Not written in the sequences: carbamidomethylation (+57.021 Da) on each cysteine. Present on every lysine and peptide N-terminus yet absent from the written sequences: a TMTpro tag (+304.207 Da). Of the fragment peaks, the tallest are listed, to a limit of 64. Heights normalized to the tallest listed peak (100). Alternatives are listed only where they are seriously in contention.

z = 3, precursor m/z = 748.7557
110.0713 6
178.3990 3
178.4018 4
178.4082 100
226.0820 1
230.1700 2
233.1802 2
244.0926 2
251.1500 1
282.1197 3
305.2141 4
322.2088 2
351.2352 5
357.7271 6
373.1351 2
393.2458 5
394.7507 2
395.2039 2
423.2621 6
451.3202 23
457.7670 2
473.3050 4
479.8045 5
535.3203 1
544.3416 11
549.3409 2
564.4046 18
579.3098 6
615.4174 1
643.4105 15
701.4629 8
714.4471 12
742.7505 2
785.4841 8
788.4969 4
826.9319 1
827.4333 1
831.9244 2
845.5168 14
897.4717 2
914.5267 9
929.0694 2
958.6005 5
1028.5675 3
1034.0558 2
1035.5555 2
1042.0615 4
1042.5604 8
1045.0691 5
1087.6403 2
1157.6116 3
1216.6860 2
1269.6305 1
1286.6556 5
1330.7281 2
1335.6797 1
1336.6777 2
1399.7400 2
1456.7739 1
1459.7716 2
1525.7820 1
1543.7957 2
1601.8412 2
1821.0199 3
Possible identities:
1. PAAVAAENEEIGSHIK (99%)
Modified residues: only the fixed ones; Theoretical neutral mass: 2243.2407 Da; Precursor mass error: +2.0 ppm; Intensity explained: 55%; Source protein: Talin-1 (TLN1, Q9Y490); Location: 1902-1917; Species: Homo sapiens; Measured neutral mass: 2243.245 Da
Matched peaks:
- 451.3202: y(1)
- 564.4046: y(2)
- 643.4105: b(4)
- 845.5168: y(5)
- 714.4471: b(5)
- 544.3416: b(3)
- 914.5267: b(7)
- 785.4841: b(6)
- 701.4629: y(3)
- 423.2621: y(5) 2+
- 110.0713: H immonium
- 1286.6556: b(10)
- 479.8045: y(6) 2+
- 351.2352: y(3) 2+
- 958.6005: y(6)
- 788.4969: y(4)
- 473.3050: b(2)
- 305.2141: cleaved tag
- 1157.6116: b(9)
- 1028.5675: b(8)
- 282.1197: GSH internal
- 373.1351: ENE internal
- 1459.7716: y(10)
- 244.0926: EN internal
- 831.9244: b(14)-H2O 2+
- 1601.8412: y(12)
- 1087.6403: y(7)
- 395.2039: IGSH internal
- 897.4717: b(15) 2+
- 394.7507: y(4) 2+
- 1216.6860: y(8)
- 1399.7400: b(11)
- 1330.7281: y(9)
- 1543.7957: b(13)
- 742.7505: parent-H2O 3+
- 226.0820: EN-H2O internal
- 251.1500: HI internal
- 1269.6305: b(10)-NH3
- 535.3203: y(7)-H2O 2+
- 1525.7820: b(13)-H2O
- 615.4174: a(4)

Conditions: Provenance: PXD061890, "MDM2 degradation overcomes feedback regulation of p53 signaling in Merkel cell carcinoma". The biological material was derived from Homo sapiens. The protein sample was treated with trypsin for digestion. Run on Orbitrap Fusion Lumos, fragmented with HCD.